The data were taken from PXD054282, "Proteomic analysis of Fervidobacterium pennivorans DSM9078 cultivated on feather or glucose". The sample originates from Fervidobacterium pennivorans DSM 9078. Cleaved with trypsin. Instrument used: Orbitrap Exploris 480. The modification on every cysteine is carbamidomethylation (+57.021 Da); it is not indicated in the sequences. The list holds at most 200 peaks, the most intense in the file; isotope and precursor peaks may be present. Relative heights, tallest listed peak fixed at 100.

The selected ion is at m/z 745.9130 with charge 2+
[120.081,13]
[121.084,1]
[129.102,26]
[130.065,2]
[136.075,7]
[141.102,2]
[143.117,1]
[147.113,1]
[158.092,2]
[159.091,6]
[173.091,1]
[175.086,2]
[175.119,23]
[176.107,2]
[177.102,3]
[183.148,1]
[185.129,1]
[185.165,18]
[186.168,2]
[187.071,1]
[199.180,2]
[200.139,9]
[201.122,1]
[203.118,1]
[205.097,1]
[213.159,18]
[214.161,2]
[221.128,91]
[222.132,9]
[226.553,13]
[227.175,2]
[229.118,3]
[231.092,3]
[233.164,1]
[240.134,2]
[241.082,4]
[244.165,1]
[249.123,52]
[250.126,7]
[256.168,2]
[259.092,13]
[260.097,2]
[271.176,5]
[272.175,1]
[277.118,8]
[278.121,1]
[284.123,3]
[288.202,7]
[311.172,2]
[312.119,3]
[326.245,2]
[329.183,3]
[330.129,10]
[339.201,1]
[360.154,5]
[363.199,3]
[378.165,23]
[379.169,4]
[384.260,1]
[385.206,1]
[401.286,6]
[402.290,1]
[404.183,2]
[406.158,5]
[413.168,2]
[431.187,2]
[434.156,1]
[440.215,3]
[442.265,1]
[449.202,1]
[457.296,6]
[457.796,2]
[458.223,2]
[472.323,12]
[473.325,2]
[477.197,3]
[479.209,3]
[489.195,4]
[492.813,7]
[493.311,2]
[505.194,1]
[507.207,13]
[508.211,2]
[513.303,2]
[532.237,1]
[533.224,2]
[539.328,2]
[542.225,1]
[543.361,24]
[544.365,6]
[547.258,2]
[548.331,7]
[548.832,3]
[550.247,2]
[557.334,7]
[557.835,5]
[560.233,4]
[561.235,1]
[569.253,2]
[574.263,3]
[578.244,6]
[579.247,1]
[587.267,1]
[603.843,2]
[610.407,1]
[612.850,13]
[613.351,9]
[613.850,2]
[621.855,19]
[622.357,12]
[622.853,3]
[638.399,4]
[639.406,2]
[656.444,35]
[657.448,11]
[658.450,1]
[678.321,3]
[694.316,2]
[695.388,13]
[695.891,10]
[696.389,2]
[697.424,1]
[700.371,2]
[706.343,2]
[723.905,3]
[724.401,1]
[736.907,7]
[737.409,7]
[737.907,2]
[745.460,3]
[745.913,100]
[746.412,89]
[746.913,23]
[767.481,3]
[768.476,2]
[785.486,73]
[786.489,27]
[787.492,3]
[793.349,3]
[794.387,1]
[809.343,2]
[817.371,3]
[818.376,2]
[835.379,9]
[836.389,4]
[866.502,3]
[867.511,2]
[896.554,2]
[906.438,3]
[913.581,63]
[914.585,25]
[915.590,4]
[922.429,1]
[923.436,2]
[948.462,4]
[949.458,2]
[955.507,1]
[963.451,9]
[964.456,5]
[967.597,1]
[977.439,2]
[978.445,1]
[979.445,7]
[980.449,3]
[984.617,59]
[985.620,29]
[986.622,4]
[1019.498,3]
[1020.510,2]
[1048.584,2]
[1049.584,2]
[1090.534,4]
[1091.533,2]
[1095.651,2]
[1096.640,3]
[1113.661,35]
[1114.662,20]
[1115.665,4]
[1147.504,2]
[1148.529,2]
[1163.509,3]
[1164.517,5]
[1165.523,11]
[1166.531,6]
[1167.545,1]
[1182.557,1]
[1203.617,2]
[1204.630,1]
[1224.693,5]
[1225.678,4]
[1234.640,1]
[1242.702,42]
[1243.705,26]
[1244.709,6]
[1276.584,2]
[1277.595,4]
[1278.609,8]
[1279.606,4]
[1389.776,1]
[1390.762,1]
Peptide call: TFEEAKELAAILR
Estimated probability: 0.99
PTMs: none
Intensity explained: 82%
Source protein: Protein translocase subunit SecD (secD, H9UE72)
Protein positions: 271-283
Organism: Fervidobacterium pennivorans
Peptide ends: one end was not made by the enzyme
Order taken from the database: none
Explained peaks: 745.913 precursor^2 | 221.128 a2 | 746.412 precursor^2 13C | 785.486 y7 | 913.581 y8 | 984.617 y9 | 249.123 b2 | 1242.702 y11 | 1113.661 y10 | 656.444 y6 | 985.620 y9 13C | 786.489 y7 13C | 1243.705 y11 13C | 914.585 y8 13C | 543.361 y5 | 378.165 b3 | 746.913 precursor^2 13C2 | 175.119 y1 | 1114.662 y10 13C | 621.855 y11^2 | 259.092 internal EE | 612.850 y11-H2O^2 | 507.207 b4 | 120.081 F immonium | 695.388 y12^2 | 622.357 y11^2 13C | 472.323 y4 | 657.448 y6 13C | 695.891 y12^2 13C | 330.129 internal EEA | 200.139 internal AK | 613.351 y11-H2O^2 13C | 222.132 a2 13C | 835.379 b7 | 277.118 internal FE | 492.813 y9^2 | 736.907 precursor-H2O^2 | 737.409 precursor-H2O^2 13C | 288.202 y2 | 250.126 b2 13C | 548.331 y10-H2O^2 | 557.334 y10^2 | 1244.709 y11 13C2 | 544.365 y5 13C | 457.296 y8^2 | 401.286 y3 | 578.244 b5 | 406.158 internal FEE | 271.176 y2-NH3 | 557.835 y10^2 13C | 1224.693 y11-H2O | 360.154 b3-H2O | 915.590 y8 13C2 | 560.233 b5-H2O | 986.622 y9 13C2 | 1225.678 y11-NH3 | 489.195 b4-H2O | 1090.534 b10 | 836.389 b7 13C | 379.169 b3 13C | 948.462 b8 | 241.082 internal EE-H2O | 1115.665 y10 13C2 | 817.371 b7-H2O | 548.832 y10-H2O^2 13C | 767.481 y7-H2O | 787.492 y7 13C2 | 312.119 internal EEA-H2O | 479.209 a4 | 477.197 internal FEEA | 1019.498 b9 | 329.183 internal EAK | 1096.640 y10-NH3 | 622.853 y11^2 13C2 | 158.092 y1-NH3 | 550.247 a5 | 949.458 b8 13C | 737.907 precursor-H2O^2 13C2 | 473.325 y4 13C | 508.211 b4 13C | 1203.617 b11 | 457.796 y8^2 13C | 1095.651 y10-H2O | 696.389 y12^2 13C2 | 896.554 y8-NH3 | 493.311 y9^2 13C | 1091.533 b10 13C | 199.180 internal IL-CO | 260.097 internal EE 13C | 706.343 b6 | 818.376 b7-H2O 13C | 311.172 internal EAK-H2O | 613.850 y11-H2O^2 13C2 | 458.223 internal EEAK | 256.168 internal LAA | 227.175 internal IL | 967.597 y9-NH3 | 384.260 y3-NH3 | 442.265 internal AKEL | 658.450 y6 13C2 | 185.129 internal LA | 278.121 internal FE 13C | 1204.630 b11 13C | 385.206 internal ELAA | 579.247 b5 13C | 1389.776 y12 | 561.235 b5-H2O 13C | 121.084 F immonium 13C | 402.290 y3 13C